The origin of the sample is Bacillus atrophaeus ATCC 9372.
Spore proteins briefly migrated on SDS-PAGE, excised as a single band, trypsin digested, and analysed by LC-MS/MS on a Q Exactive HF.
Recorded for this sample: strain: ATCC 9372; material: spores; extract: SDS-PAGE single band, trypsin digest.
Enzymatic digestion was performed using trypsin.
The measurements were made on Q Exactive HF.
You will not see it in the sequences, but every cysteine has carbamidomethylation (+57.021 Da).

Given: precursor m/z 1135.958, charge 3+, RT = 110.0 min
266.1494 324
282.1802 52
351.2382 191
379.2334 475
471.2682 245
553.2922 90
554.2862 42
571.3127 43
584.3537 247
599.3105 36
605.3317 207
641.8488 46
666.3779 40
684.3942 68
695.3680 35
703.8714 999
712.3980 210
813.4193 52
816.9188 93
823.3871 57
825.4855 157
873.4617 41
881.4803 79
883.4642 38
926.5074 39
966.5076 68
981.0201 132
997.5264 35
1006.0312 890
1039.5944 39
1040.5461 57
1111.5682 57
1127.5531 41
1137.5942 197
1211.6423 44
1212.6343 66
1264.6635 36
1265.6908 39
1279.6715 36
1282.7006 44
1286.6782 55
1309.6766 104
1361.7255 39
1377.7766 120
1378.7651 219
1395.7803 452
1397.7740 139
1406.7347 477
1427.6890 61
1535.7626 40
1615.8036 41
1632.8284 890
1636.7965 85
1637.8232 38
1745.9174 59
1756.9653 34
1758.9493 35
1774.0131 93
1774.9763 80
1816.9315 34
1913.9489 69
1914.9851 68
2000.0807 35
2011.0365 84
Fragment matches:
471.2682  y5
584.3537  y6
813.4193  y8
926.5074  y9
1040.5461  y10
1111.5682  y11
1212.6343  y12
1309.6766  y13
1406.7347  y14
703.8714  y14^2
1535.7626  y15
1632.8284  y16
816.9188  y16^2
1745.9174  y17
873.4617  y17^2
1816.9315  y18
2011.0365  y20
1006.0312  y20^2
1361.7255  y27^2
571.3127  b5
684.3942  b6
1211.6423  b11
1282.7006  b12
641.8488  b12^2
1395.7803  b13
1774.0131  b17
2000.0807  b19
695.3680  y14-NH3^2
1615.8036  y16-NH3
997.5264  y20-NH3^2
553.2922  b5-H2O
554.2862  b5-NH3
666.3779  b6-H2O
1265.6908  b12-NH3
1377.7766  b13-H2O
1378.7651  b13-NH3
1756.9653  b17-NH3
266.1494  internal PPA
282.1802  internal ALP
379.2334  internal ALPP
605.3317  internal PPALPE
Match: QVETILKENGVALPPALPEPPTANLNDIPAGAR (confidence 0.90)
Formula: C151H249N41O48
Explained intensity: 78%
Cleavages seen: 18 of 32
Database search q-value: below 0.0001
From protein: DUF3231 family protein (BATR1942_00400, A0ABN3Z5Q1)
Location: 64-96
Precursor neutral mass: 3404.852 Da